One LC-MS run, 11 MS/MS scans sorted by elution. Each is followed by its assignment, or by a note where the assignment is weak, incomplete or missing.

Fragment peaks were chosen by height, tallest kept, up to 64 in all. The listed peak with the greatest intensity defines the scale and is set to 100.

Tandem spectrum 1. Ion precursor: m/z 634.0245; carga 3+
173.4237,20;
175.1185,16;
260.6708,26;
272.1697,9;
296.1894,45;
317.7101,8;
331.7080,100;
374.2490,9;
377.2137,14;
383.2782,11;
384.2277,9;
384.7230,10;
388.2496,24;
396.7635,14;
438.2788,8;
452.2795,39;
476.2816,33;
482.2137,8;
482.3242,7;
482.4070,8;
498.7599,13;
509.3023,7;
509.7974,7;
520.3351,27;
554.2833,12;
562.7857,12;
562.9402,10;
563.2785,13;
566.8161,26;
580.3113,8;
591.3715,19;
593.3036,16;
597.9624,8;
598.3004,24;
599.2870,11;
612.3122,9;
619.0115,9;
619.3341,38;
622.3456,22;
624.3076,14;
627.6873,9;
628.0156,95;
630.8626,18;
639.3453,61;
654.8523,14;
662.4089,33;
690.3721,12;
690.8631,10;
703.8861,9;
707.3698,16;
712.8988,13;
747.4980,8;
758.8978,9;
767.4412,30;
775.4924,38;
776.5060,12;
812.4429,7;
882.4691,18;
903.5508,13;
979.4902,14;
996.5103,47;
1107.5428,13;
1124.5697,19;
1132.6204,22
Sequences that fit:
* RIIHAALQNDKYVTTR selected as M+1 - 99%
Fragment matches:
y1+: 175.1185
b4++: 260.6708
b5++: 296.1894
b6++: 331.7080
y3+: 377.2137
b3+: 383.2782
y6++: 384.2277
b7++: 388.2496
b8++: 452.2795
y4+: 476.2816
y8++: 498.7599
b9++: 509.3023
b4+: 520.3351
y9++: 562.7857
b10++: 566.8161
b5+: 591.3715
y10++: 619.3341
b11-NH3++: 622.3456
precursor-H2O+++: 627.6873
precursor-NH3+++: 628.0156
b11++: 630.8626
y5+: 639.3453
y11++: 654.8523
b6+: 662.4089
y12++: 690.3721
b12-NH3++: 703.8861
a7+: 747.4980
y13++: 758.8978
y6+: 767.4412
b7+: 775.4924
y7+: 882.4691
b8+: 903.5508
y8-NH3+: 979.4902
y8+: 996.5103
y9-NH3+: 1107.5428
y9+: 1124.5697
b10+: 1132.6204

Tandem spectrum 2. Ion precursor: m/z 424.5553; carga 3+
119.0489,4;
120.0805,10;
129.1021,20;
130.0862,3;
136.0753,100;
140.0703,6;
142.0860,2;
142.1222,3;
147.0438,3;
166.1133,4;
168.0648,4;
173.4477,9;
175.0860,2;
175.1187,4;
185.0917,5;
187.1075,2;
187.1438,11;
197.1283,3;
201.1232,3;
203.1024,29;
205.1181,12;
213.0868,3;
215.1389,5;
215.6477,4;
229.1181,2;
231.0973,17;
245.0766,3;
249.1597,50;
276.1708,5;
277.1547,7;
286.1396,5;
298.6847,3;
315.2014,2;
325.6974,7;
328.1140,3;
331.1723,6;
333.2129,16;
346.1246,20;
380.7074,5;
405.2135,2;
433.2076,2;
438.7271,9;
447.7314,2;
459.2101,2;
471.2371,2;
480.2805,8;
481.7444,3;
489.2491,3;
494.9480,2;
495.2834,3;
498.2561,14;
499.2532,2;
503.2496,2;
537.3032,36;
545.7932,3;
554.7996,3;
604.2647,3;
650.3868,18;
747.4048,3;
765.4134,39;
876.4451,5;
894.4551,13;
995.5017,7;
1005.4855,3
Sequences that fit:
* YLTEDLGFK[+58.0055]K - 65%
* YLTEDLGFKK[+58.0055] - 10%
Fragment matches under the best match:
imm F: 120.0805
y1-H2O+: 129.1021
y1-NH3+: 130.0862
imm Y: 136.0753
internal LT-CO: 187.1438
internal LT-H2O: 197.1283
internal DL-CO: 201.1232
internal TE-CO: 203.1024
internal TE-H2O: 213.0868
internal LT: 215.1389
internal DL: 229.1181
internal TE: 231.0973
internal ED: 245.0766
a2+: 249.1597
b2+: 277.1547
internal DLG: 286.1396
y2-H2O+: 315.2014
y5++: 325.6974
internal TED-H2O: 328.1140
y2+: 333.2129
internal TED: 346.1246
internal DLGF: 433.2076
y7-H2O++: 438.7271
y7++: 447.7314
internal LTED: 459.2101
y3+: 480.2805
y8-H2O++: 489.2491
y8++: 498.2561
y4+: 537.3032
y9-H2O++: 545.7932
y9++: 554.7996
b5-H2O+: 604.2647
y5+: 650.3868
y6-H2O+: 747.4048
y6+: 765.4134
y7-H2O+: 876.4451
y7+: 894.4551
y8+: 995.5017

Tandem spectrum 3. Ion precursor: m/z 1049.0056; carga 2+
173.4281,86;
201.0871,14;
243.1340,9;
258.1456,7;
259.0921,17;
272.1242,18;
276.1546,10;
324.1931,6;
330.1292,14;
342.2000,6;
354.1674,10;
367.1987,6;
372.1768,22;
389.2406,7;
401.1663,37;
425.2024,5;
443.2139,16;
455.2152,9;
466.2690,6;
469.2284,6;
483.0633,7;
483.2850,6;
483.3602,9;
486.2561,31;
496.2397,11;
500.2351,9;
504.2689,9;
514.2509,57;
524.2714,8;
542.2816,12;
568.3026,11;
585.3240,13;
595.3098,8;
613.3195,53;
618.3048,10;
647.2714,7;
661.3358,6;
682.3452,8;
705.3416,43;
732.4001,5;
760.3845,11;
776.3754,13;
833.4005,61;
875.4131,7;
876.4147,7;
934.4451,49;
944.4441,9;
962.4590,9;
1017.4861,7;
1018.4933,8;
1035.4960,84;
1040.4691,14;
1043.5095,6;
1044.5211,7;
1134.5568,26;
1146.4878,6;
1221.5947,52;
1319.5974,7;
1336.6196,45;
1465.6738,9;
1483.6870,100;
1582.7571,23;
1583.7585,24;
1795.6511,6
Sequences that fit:
* AAEELVFDSVTTGASNDIEK selected as M+1 - 99%
Fragment matches:
internal AE: 201.0871
internal EL: 243.1340
y2-H2O+: 258.1456
internal EE: 259.0921
b3+: 272.1242
y2+: 276.1546
internal ELV-H2O: 324.1931
internal AEE: 330.1292
internal ELV: 342.2000
internal EEL-H2O: 354.1674
internal EEL: 372.1768
y3+: 389.2406
b4+: 401.1663
internal AEEL: 443.2139
y4-H2O+: 486.2561
b5-H2O+: 496.2397
y4+: 504.2689
b5+: 514.2509
a6+: 585.3240
b6-H2O+: 595.3098
b6+: 613.3195
y5+: 618.3048
y6+: 705.3416
b7+: 760.3845
y7+: 776.3754
y8+: 833.4005
b8+: 875.4131
b8+ M+1: 876.4147
y9+: 934.4451
b9-H2O+: 944.4441
y10-H2O+: 1017.4861
y10-H2O+ M+1: 1018.4933
y10+: 1035.4960
b10-H2O+: 1043.5095
b10-H2O+ M+1: 1044.5211
y11+: 1134.5568
y12+: 1221.5947
y13-NH3+: 1319.5974
y13+: 1336.6196
y14-H2O+: 1465.6738
y14+: 1483.6870
y15+: 1582.7571
y15+ M+1: 1583.7585

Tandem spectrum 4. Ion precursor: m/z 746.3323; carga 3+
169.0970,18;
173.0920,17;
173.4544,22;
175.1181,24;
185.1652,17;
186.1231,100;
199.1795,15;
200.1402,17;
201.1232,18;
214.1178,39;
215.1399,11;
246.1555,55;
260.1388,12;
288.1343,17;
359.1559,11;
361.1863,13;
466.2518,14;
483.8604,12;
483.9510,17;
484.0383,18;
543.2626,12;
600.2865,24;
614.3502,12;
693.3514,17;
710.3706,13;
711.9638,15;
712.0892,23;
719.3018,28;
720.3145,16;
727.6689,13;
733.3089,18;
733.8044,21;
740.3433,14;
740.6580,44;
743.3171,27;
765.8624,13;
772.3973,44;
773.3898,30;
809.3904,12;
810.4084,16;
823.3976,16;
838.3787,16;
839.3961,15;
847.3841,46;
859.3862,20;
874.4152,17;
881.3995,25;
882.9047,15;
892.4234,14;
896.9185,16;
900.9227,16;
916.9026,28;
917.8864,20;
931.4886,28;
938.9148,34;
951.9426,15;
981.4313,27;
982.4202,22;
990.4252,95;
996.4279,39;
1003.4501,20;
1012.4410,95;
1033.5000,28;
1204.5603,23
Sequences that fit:
* NVFDYLPTAYNEPSNVEAR plus a calcium ion in place of two protons (+37.947 Da), site not determined - 40%
Fragment matches:
y1+: 175.1181
a2+: 186.1231
b2+: 214.1178
y2+: 246.1555
b3+: 361.1863
precursor-NH3+++: 740.6580
y13++: 743.3171
y7+: 772.3973
y15++: 881.3995
y16++: 938.9148
y17-H2O++: 1003.4501
y17++: 1012.4410

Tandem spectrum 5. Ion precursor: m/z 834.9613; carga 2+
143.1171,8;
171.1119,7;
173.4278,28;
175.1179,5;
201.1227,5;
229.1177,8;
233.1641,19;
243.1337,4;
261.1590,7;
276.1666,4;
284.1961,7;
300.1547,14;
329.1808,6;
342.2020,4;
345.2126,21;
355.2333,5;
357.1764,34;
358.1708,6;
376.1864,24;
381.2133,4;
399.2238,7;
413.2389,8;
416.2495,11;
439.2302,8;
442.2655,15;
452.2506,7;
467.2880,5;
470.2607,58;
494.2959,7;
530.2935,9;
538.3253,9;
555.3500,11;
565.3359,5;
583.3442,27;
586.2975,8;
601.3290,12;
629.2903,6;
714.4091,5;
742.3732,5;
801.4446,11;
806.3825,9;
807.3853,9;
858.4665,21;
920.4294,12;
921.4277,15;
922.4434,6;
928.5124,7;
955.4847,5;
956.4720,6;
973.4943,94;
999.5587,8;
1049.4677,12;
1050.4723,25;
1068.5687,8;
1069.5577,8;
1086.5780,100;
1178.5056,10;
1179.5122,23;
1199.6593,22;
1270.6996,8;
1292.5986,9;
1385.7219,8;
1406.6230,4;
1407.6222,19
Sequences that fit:
* GIIDAILDGSIANAPTK - 75%
Fragment matches:
a2+: 143.1171
b2+: 171.1119
internal SI: 201.1227
internal ID: 229.1177
b3+: 284.1961
internal IDA: 300.1547
internal GSIA: 329.1808
internal IID: 342.2020
y3+: 345.2126
b4-H2O+: 381.2133
b4+: 399.2238
internal IIDA: 413.2389
y4+: 416.2495
a5+: 442.2655
b5-H2O+: 452.2506
b5+: 470.2607
y5+: 530.2935
a6+: 555.3500
b6-H2O+: 565.3359
b6+: 583.3442
y6+: 601.3290
y7+: 714.4091
y8+: 801.4446
y9+: 858.4665
y10-H2O+: 955.4847
y10-NH3+: 956.4720
y10+: 973.4943
y11-H2O+: 1068.5687
y11-NH3+: 1069.5577
y11+: 1086.5780
y12+: 1199.6593
y13+: 1270.6996
y14+: 1385.7219

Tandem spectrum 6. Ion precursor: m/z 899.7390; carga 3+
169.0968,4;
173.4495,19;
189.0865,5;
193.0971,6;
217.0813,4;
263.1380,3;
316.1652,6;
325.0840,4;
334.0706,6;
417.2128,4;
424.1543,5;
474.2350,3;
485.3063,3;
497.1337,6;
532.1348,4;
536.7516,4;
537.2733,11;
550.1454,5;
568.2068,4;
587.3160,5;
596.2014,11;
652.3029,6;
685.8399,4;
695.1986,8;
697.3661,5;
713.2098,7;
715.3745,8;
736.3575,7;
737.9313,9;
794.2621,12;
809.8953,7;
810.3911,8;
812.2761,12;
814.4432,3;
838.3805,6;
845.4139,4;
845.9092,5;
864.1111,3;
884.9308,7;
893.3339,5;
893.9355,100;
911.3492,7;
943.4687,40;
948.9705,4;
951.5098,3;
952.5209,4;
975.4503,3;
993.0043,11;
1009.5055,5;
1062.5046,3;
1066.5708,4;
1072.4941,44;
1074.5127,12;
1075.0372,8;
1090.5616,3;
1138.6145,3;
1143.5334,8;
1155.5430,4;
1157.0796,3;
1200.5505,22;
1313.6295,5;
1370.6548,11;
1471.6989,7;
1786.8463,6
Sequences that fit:
* DTN[+0.9840]GC[+58.0055]YVVPAFTGLGAPHWDQYAR - 85%
Fragment matches:
internal PA: 169.0968
a2+: 189.0865
b2+: 217.0813
internal YV: 263.1380
internal PAF: 316.1652
internal C[+58.0055]Y: 325.0840
internal N[+0.9840]GC[+58.0055]: 334.0706
internal PAFT: 417.2128
internal C[+58.0055]YV: 424.1543
internal PAFTG: 474.2350
internal N[+0.9840]GC[+58.0055]Y: 497.1337
b5-H2O+: 532.1348
y8++: 536.7516
y4+: 537.2733
b5+: 550.1454
internal PAFTGL: 587.3160
y5+: 652.3029
y12++: 685.8399
b6-H2O+: 695.1986
b6+: 713.2098
y13++: 736.3575
b7-H2O+: 794.2621
y14++: 809.8953
y14++ M+1: 810.3911
b7+: 812.2761
y6+: 838.3805
y15++: 845.4139
y15++ M+1: 845.9092
y16-H2O++: 884.9308
b8-H2O+: 893.3339
y16++: 893.9355
b8+: 911.3492
y17++: 943.4687
y7+: 975.4503
y18++: 993.0043
y8+: 1072.4941
y9+: 1143.5334
y10+: 1200.5505
y11+: 1313.6295
y12+: 1370.6548
y13+: 1471.6989
y16+: 1786.8463

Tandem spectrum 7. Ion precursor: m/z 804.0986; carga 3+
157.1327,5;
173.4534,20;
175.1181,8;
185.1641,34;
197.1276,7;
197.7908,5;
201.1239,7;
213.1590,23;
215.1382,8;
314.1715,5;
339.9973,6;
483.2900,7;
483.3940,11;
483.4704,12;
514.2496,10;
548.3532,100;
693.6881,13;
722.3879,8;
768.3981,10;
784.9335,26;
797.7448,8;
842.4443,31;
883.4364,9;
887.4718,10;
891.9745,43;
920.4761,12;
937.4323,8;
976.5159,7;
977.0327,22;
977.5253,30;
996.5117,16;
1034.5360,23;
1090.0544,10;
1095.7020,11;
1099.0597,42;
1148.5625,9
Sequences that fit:
* LVEDGIVDGWDDPRLVSIAALR selected as M+1 - 90%
Fragment matches:
y1+: 175.1181
a2+: 185.1641
internal SI: 201.1239
b2+: 213.1590
b5+: 514.2496
y10++: 548.3532
y14++: 784.9335
precursor-H2O+++: 797.7448
y15++: 842.4443
y16++: 891.9745
y18++: 977.0327
y19++: 1034.5360
y20-H2O++: 1090.0544
y10+: 1095.7020
y20++: 1099.0597

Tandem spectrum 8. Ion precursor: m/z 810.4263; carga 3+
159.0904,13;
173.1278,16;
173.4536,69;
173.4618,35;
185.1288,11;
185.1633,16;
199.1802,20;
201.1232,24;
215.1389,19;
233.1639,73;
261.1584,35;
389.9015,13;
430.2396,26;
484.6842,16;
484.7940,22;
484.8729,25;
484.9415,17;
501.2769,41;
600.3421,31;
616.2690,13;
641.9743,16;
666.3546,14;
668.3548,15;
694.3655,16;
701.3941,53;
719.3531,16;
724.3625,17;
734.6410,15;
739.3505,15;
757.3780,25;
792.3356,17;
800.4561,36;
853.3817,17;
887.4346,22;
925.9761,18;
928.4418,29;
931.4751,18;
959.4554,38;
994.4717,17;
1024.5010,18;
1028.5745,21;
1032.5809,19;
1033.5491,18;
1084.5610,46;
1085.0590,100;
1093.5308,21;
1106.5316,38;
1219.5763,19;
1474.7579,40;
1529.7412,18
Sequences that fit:
* FISLLENHPWYEVVTVAASPR selected as M+1 - 90%
Fragment matches:
imm W: 159.0904
a2+: 233.1639
b2+: 261.1584
y4+: 430.2396
y5+: 501.2769
y6+: 600.3421
y18+++: 694.3655
y7+: 701.3941
y8+: 800.4561
y10+: 1028.5745
b9-H2O+: 1033.5491
y19++: 1084.5610
y19++ M+1: 1085.0590
y13+: 1474.7579
b12+: 1529.7412

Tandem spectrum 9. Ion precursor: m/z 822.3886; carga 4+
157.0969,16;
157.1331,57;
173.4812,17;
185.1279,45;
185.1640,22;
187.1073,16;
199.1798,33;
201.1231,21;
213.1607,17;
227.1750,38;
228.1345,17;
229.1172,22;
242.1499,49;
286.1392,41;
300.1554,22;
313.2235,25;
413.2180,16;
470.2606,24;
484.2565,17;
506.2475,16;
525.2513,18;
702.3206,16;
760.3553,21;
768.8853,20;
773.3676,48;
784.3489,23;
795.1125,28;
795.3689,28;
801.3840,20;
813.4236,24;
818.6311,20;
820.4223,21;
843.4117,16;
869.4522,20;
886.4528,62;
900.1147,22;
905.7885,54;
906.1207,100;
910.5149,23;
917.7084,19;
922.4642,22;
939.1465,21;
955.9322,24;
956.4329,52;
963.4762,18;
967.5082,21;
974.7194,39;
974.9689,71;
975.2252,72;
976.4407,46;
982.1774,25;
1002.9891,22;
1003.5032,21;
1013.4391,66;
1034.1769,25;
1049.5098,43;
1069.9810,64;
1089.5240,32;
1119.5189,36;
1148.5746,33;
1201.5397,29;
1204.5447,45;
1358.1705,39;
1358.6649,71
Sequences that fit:
* KADDLTELYVIDYTNLNESDFALVNTSGK + a calcium ion in place of two protons (+37.947 Da) (site open) - 40%
Fragment matches:
y2-NH3+: 187.1073
y5+: 506.2475
b9++: 525.2513
b7+: 773.3676
b8+: 886.4528
y17++: 955.9322
y17++ M+1: 956.4329
y18++: 1013.4391
b9+: 1049.5098
y19++: 1069.9810
y20++: 1119.5189
b10+: 1148.5746
b12-H2O+: 1358.6649

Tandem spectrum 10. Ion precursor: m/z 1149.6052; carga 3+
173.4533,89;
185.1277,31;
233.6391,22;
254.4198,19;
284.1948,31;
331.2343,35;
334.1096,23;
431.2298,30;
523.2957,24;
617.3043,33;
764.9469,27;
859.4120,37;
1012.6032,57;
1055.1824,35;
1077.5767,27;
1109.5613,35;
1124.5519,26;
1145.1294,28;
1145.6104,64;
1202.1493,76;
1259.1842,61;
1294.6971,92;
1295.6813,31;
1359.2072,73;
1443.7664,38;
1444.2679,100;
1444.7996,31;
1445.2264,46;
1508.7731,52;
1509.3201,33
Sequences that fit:
* ALVM[+15.9949]EGLEANLGEQ[+0.9840]AIFDFGQALPVKEEVLAK - 60%
* ALVM[+15.9949]EGLEAN[+0.9840]LGEQAIFDFGQALPVKEEVLAK - 15%
* ALVM[+15.9949]EGLEANLGEQAIFDFGQ[+0.9840]ALPVKEEVLAK - 10%
Fragment matches under the best match:
b2+: 185.1277
b3+: 284.1948
y3+: 331.2343
internal M[+15.9949]EG: 334.1096
b4+: 431.2298
b6+: 617.3043
y14++: 764.9469
b8+: 859.4120
y9+: 1012.6032
y21++: 1145.6104
y22++: 1202.1493
y23++: 1259.1842
y24++: 1294.6971
y25++: 1359.2072
y27++: 1444.2679
y28++: 1508.7731

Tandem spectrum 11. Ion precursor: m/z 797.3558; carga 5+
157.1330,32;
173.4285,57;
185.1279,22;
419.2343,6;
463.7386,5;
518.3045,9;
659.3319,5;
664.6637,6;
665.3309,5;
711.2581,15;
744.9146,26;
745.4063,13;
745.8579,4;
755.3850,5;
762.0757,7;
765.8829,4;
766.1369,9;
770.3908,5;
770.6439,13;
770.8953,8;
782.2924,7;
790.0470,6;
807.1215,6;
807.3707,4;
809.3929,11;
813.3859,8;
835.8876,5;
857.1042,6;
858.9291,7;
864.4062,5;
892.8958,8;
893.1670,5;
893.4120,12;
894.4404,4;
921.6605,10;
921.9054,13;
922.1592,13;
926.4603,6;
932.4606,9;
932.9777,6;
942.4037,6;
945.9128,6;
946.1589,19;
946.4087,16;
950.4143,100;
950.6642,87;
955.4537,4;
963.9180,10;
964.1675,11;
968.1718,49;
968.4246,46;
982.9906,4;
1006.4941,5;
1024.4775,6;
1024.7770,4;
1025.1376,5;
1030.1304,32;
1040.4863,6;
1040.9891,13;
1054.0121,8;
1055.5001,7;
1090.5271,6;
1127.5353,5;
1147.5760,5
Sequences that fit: not identified

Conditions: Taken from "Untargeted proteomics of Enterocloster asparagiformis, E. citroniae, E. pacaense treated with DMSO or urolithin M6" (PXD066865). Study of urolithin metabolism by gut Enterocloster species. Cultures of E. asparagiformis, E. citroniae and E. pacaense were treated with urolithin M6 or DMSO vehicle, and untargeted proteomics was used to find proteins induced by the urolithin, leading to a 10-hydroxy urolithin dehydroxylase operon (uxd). Experimental condition: material: cell lysate; treatment: vehicle (DMSO); time: 4 h. The proteins underwent trypsin digestion. MS instrument: Orbitrap Fusion.